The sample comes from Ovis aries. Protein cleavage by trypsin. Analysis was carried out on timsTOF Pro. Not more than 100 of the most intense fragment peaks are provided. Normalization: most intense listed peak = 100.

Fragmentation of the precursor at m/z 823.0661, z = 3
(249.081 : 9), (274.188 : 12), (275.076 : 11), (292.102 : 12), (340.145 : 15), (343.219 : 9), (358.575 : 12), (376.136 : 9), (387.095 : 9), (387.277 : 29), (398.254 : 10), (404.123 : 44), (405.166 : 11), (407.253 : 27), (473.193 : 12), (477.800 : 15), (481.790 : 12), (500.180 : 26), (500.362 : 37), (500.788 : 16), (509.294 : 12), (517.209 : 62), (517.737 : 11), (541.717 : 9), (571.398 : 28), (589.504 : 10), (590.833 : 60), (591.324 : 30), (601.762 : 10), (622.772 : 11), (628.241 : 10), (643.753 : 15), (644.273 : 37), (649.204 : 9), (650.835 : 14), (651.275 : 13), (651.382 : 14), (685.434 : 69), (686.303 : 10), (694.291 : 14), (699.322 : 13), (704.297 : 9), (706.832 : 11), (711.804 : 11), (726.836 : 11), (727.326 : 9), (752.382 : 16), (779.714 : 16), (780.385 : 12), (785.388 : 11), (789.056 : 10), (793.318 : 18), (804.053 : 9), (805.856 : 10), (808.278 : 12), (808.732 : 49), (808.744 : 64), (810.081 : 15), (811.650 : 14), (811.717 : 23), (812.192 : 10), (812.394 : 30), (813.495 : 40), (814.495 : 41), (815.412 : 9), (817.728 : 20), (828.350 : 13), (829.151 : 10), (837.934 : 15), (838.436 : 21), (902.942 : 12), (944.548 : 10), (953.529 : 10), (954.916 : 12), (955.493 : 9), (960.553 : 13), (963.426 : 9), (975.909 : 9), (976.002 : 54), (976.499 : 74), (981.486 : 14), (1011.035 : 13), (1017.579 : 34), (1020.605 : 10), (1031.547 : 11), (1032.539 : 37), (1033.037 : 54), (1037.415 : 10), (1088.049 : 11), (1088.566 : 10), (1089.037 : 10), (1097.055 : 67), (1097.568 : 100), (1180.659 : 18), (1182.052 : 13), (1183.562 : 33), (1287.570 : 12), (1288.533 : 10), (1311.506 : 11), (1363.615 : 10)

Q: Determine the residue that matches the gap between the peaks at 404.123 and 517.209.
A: They sit 113.086 apart, and that matches leucine or isoleucine (L/I) (residue mass 113.084).

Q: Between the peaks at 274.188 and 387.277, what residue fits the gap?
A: The residue mass of leucine or isoleucine (L/I) is 113.084, which matches the gap of 113.089.

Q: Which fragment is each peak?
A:
- 274.188: y2
- 387.277: y3
- 500.362: y4
- 571.398: y5
- 685.434: y6
- 343.219: y6++
- 813.495: y7
- 407.253: y7++
- 960.553: y8
- 1017.579: y9
- 509.294: y9++
- 1180.659: y10
- 590.833: y10++
- 752.382: y13++
- 837.934: y14++
- 976.002: y16++
- 1032.539: y17++
- 1097.055: y18++
- 275.076: b2
- 404.123: b3
- 517.209: b4
- 793.318: b6
- 644.273: b10++
- 500.788: y9-NH3++
- 1088.049: y18-H2O++
- 1088.566: y18-NH3++
- 387.095: b3-NH3
- 500.180: b4-NH3
- 975.909: b16-NH3++
- 814.495: y7 isotope
- 838.436: y14++ isotope
- 976.499: y16++ isotope
- 1033.037: y17++ isotope

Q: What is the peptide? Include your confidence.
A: NC[Carbamidomethyl]ELFEK[Carbamyl]HGEYGFQNALIVR
ID confidence: highly likely
Runners-up: n/a

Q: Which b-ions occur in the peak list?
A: b2, b3, b4, b6 and b10.